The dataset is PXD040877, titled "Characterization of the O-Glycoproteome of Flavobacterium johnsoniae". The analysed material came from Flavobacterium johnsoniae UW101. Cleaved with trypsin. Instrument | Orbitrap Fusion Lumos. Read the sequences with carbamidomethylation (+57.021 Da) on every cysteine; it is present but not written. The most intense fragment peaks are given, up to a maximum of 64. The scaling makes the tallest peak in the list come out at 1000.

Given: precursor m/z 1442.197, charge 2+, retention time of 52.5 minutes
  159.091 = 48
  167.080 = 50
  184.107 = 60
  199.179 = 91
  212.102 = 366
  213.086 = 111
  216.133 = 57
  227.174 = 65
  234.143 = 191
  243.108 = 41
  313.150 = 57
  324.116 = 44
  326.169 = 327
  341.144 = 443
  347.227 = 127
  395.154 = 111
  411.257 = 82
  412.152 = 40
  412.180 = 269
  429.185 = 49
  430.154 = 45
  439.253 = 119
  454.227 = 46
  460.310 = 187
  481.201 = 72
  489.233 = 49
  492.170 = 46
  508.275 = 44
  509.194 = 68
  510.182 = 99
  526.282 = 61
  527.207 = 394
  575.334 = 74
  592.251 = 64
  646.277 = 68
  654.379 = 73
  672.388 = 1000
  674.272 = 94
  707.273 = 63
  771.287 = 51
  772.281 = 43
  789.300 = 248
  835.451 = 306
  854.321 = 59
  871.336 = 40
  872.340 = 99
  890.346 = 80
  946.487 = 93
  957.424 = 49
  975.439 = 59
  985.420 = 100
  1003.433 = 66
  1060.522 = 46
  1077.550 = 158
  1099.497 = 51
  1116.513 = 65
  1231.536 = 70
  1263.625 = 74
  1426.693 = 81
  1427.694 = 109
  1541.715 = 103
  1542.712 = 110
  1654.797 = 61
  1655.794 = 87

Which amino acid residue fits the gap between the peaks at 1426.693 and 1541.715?
The step is 115.022; aspartate (D) has residue mass 115.027 and matches it.

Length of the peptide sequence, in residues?
24 residues in total.

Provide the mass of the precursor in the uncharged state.
2882.379 Da, obtained as 2 × (m/z − 1.00728).

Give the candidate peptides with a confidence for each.
LIPNEADFDTLIDYWNQYPDLLSK, probability 99%

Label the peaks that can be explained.
159.091 = imm. W, 199.179 = a2+, 216.133 = y2-H2O+, 227.174 = b2+, 234.143 = y2+, 326.169 = internal-PDL, 341.144 = internal-PNE, 347.227 = y3+, 412.180 = internal-PNEA, 429.185 = internal-WNQ, 430.154 = internal-NEAD, 439.253 = internal-PDLL, 454.227 = internal-IPNE, 460.310 = y4+, 489.233 = internal-YPDL, 526.282 = internal-PDLLS, 527.207 = internal-PNEAD, 575.334 = y5+, 592.251 = internal-YWNQ, 654.379 = y6-H2O+, 672.388 = y6+, 674.272 = internal-PNEADF, 835.451 = y7+, 946.487 = y8-NH3+, 1060.522 = y9-NH3+, 1077.550 = y9+, 1116.513 = b10+, 1263.625 = y10+, 1426.693 = y11+, 1427.694 = y11+ M+1, 1541.715 = y12+, 1542.712 = y12+ M+1, 1654.797 = y13+, 1655.794 = y13+ M+1